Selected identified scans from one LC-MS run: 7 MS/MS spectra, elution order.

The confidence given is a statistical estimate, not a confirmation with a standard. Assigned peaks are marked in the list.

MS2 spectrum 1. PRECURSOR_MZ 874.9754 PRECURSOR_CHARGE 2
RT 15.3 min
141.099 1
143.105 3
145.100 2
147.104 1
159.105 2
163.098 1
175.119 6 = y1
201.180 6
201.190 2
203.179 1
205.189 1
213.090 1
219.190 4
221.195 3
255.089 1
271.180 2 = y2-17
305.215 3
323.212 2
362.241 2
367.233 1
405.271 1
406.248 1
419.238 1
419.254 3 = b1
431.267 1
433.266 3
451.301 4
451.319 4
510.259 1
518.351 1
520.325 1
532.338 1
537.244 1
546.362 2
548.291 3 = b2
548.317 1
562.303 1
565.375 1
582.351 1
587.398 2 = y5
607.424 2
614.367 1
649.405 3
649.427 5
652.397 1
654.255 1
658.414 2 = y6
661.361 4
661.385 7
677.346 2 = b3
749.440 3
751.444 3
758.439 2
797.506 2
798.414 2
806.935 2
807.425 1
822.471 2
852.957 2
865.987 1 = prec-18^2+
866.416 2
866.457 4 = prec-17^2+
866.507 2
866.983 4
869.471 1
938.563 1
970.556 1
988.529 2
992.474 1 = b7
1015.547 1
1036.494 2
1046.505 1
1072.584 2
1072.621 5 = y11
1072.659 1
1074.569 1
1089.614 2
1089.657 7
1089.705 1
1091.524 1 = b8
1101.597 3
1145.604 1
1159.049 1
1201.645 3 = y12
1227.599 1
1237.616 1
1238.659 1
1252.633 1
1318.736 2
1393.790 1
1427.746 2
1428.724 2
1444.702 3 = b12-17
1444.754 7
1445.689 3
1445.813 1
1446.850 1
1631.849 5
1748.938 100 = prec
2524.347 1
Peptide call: [iTRAQ8plex]-NEEGGNSVATVVLR
Certainty: 90%
PTMs: an iTRAQ 8-plex tag on the N-terminus
Formula: C66[13C]7H125N22[15N]O26
Monoisotopic mass: 1747.9371 Da
Source protein: CCT-theta (Ahy_A10g046958, A0A445B155)
Observed mass: 1747.936 Da

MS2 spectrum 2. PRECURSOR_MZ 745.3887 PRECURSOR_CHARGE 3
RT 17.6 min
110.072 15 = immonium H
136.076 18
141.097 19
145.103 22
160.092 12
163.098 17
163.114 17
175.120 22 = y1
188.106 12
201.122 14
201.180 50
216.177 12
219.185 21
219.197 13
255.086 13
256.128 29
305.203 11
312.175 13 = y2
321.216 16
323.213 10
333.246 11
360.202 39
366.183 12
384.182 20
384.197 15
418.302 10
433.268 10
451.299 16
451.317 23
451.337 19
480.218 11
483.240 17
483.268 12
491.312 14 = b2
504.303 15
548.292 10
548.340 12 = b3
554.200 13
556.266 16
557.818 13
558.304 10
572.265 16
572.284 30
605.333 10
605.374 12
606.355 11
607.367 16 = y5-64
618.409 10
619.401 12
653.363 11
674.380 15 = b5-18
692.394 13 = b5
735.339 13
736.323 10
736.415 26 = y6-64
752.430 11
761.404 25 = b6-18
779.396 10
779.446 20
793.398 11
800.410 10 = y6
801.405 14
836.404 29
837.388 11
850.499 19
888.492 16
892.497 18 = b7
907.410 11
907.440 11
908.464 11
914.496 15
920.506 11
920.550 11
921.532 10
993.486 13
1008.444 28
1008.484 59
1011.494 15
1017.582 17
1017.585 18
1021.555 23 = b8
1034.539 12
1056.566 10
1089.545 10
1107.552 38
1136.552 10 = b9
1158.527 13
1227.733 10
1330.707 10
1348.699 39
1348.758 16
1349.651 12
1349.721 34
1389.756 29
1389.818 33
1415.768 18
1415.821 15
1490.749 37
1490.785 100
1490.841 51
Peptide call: [iTRAQ8plex]-SVGGSSLEDGQIELM[Oxidation]VHR
Certainty: 90%
PTMs: an iTRAQ 8-plex tag on the N-terminus and oxidation on M15
Formula: C86[13C]7H156N27[15N]O33S
Monoisotopic mass: 2233.1316 Da
Observed mass: 2233.144 Da

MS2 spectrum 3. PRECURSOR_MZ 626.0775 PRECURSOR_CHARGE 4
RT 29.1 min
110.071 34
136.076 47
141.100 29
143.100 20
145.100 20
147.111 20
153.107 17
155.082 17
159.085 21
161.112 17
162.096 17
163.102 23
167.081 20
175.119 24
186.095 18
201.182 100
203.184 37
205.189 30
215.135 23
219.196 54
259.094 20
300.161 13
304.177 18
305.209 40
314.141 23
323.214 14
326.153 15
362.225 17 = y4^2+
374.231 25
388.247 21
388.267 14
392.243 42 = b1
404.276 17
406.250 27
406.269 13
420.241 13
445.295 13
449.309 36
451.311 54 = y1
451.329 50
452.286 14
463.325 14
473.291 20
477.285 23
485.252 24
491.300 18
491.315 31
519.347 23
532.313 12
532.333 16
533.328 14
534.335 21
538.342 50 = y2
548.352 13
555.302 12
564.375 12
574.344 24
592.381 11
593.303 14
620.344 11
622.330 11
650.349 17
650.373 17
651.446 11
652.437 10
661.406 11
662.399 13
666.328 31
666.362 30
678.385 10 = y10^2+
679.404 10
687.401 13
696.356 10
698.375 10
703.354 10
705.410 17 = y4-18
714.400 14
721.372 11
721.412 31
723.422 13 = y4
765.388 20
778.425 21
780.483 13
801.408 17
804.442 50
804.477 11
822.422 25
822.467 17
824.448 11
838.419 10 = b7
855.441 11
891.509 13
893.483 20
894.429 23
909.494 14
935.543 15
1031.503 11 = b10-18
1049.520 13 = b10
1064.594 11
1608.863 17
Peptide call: [iTRAQ8plex]-SSGGMGGPGGPGFPLAFGQSK[iTRAQ8plex]
Certainty: 90%
PTMs: an iTRAQ 8-plex tag on the N-terminus and an iTRAQ 8-plex tag on K21
Formula: C97[13C]14H173N29[15N]2O32S
Monoisotopic mass: 2500.2994 Da
Observed mass: 2500.281 Da

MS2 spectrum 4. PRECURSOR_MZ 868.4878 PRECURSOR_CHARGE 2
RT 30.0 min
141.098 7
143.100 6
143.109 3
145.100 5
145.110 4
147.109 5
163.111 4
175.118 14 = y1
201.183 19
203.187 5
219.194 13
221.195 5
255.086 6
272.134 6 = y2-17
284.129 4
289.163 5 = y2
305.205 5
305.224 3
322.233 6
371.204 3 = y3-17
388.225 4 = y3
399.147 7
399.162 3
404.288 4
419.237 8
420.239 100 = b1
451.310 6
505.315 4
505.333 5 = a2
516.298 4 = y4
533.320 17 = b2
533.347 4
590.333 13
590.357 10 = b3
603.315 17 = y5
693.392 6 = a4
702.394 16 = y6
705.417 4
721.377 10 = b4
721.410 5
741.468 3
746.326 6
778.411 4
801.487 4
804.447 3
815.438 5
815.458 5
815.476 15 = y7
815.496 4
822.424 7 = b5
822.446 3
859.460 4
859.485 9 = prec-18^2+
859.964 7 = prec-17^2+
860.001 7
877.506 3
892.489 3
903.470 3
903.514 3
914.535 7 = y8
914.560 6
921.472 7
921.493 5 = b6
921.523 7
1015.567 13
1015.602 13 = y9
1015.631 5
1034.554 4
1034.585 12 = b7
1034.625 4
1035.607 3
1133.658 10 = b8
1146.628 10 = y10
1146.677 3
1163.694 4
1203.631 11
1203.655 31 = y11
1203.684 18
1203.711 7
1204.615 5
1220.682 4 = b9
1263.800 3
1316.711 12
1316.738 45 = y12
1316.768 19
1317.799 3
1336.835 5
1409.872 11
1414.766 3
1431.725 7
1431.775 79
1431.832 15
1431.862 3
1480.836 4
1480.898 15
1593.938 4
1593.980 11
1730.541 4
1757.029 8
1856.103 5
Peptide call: [iTRAQ8plex]-DLGMTVLVSQVNR
Certainty: 99%
PTMs: an iTRAQ 8-plex tag on the N-terminus
Formula: C67[13C]7H130N21[15N]O23S
Monoisotopic mass: 1734.9605 Da
Observed mass: 1734.961 Da

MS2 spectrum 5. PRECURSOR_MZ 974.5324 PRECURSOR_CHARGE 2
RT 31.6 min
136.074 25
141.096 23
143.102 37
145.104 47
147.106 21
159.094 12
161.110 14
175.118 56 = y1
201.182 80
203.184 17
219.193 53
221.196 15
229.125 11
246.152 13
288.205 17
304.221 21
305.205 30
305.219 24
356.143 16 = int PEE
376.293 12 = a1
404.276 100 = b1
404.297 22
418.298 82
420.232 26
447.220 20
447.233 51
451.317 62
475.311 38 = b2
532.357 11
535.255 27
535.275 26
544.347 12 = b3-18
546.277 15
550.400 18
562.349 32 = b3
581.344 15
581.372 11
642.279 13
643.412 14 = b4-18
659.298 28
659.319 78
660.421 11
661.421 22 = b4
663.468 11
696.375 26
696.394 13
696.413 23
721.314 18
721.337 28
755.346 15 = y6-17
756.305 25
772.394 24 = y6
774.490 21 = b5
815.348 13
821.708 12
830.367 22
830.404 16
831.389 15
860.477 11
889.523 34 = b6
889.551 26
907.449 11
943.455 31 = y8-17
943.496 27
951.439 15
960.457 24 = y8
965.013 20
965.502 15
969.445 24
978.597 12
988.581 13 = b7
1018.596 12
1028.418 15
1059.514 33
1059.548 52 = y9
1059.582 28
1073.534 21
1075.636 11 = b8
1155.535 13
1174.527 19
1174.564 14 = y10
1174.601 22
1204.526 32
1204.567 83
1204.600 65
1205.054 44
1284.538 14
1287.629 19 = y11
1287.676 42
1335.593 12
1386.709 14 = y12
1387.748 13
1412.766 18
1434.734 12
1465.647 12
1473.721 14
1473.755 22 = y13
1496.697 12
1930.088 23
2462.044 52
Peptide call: [iTRAQ8plex]-VASVIDVSTPEELER
Certainty: 99%
PTMs: an iTRAQ 8-plex tag on the N-terminus
Formula: C77[13C]7H142N21[15N]O30
Monoisotopic mass: 1947.0467 Da
Observed mass: 1947.050 Da

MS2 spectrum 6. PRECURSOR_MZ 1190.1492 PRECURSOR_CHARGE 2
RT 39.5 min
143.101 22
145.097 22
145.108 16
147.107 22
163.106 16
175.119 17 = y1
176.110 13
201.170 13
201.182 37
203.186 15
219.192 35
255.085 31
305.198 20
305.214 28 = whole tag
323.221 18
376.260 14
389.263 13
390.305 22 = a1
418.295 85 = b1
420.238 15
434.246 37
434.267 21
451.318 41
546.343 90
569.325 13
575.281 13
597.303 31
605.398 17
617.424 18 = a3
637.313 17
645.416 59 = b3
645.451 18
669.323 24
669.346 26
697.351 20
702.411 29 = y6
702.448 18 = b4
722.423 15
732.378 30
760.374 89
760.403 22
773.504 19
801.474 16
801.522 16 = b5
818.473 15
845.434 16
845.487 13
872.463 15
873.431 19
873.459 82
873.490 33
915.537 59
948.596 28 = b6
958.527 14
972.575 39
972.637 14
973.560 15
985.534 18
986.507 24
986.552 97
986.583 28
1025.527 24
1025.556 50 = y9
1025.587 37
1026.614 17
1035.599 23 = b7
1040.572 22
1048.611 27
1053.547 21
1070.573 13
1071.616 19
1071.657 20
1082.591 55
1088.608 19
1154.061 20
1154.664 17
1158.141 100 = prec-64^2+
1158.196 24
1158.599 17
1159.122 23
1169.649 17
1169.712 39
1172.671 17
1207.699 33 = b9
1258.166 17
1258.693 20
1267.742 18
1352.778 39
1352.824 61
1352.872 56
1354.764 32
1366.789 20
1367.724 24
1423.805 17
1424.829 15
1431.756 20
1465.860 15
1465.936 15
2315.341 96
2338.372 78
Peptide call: [iTRAQ8plex]-IQVGVFSATM[Oxidation]PPEALEITR
Certainty: 90%
PTMs: an iTRAQ 8-plex tag on the N-terminus and oxidation on M10
Formula: C99[13C]7H175N26[15N]O32S
Monoisotopic mass: 2378.2822 Da
Observed mass: 2378.284 Da

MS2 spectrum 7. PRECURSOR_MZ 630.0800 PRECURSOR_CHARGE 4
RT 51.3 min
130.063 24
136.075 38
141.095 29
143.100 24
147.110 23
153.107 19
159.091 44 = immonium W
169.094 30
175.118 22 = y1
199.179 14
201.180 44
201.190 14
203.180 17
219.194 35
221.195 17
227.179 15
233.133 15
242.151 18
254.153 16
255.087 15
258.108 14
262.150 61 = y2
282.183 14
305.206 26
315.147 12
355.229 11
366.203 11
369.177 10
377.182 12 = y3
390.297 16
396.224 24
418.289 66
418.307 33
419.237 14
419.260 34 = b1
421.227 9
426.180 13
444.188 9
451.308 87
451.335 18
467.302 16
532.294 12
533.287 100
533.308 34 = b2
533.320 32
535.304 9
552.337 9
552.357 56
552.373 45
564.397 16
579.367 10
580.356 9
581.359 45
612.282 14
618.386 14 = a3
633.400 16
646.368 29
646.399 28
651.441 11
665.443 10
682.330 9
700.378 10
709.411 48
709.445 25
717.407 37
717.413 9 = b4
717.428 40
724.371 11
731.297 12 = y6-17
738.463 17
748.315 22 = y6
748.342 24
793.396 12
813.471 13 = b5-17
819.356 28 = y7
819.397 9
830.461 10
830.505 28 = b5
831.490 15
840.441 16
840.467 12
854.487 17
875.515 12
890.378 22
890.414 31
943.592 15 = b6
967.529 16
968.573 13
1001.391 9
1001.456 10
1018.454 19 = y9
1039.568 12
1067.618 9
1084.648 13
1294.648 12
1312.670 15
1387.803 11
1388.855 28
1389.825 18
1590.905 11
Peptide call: [iTRAQ8plex]-NNLALLLQEWQAANQEDSR
Certainty: 99%
PTMs: an iTRAQ 8-plex tag on the N-terminus
Formula: C101[13C]7H173N32[15N]O36
Monoisotopic mass: 2516.2926 Da
Observed mass: 2516.291 Da

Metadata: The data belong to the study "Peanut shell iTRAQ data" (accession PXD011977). Organism(s): Arachis hypogaea. Digestion: trypsin. Recorded on TripleTOF 5600.